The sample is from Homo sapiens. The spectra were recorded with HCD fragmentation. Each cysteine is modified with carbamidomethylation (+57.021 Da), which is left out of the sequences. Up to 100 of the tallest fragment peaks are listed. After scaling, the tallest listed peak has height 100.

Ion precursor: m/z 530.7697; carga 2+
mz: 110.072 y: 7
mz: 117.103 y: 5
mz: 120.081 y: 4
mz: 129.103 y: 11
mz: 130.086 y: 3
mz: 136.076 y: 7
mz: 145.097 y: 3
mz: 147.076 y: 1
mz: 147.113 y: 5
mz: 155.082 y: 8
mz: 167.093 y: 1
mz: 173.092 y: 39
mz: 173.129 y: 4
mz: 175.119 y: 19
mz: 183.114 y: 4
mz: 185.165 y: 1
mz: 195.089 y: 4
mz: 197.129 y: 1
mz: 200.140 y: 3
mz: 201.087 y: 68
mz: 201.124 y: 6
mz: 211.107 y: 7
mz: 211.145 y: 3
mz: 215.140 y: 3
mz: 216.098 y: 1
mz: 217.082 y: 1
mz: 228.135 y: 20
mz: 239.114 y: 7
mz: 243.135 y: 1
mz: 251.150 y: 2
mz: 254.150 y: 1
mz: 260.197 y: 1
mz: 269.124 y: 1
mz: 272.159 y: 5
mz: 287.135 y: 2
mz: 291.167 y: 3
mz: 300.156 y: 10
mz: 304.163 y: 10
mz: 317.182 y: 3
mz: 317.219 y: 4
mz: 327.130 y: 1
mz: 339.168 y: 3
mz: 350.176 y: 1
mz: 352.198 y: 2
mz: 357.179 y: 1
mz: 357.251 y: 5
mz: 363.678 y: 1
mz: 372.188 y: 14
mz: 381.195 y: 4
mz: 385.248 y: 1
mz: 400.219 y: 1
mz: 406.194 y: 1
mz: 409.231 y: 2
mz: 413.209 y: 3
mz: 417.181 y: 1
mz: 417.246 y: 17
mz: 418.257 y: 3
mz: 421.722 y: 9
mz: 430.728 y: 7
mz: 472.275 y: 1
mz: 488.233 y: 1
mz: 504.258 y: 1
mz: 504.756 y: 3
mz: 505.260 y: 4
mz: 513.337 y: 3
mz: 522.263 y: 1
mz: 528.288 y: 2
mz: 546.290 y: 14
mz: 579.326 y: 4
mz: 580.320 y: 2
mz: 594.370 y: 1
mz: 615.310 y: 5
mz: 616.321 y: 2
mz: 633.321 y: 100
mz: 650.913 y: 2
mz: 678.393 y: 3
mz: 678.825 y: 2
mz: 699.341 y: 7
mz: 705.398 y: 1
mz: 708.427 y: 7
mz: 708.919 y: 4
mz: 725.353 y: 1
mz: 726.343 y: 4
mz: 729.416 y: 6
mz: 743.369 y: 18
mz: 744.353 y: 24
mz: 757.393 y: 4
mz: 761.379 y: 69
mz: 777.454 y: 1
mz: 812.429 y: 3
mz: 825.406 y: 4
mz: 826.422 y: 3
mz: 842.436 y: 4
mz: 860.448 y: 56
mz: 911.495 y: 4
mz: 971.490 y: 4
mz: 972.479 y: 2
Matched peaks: y1 +R at 175.12, y2 +E at 304.16, y3 +I at 417.25, y4 +E at 546.29, y5 +S at 633.32, y6 +Q at 761.38, y6++ at 381.20, y7 +V at 860.45, y7++ at 430.73, b2 +AE at 201.09, b3 +V at 300.16, y2-NH3 at 287.14, y3-NH3 at 400.22, y5-H2O at 615.31, y6-H2O at 743.37, y6-NH3 at 744.35, y6-H2O++ at 372.19, y7-H2O at 842.44, y7-H2O++ at 421.72, a2 at 173.09, a3 at 272.16, internal-VQ-CO at 200.14, internal-EI-CO at 215.14, internal-QS at 216.10, internal-SE at 217.08, internal-VQ at 228.14, internal-EI at 243.14, internal-EVQ-H2O at 339.17, internal-EVQ at 357.18
Peptide call: AEVQSEIER
Conf.: 0.99
Modifications: none; Calculated monoisotopic mass: 1059.5197 Da; Mass error: +4.9 ppm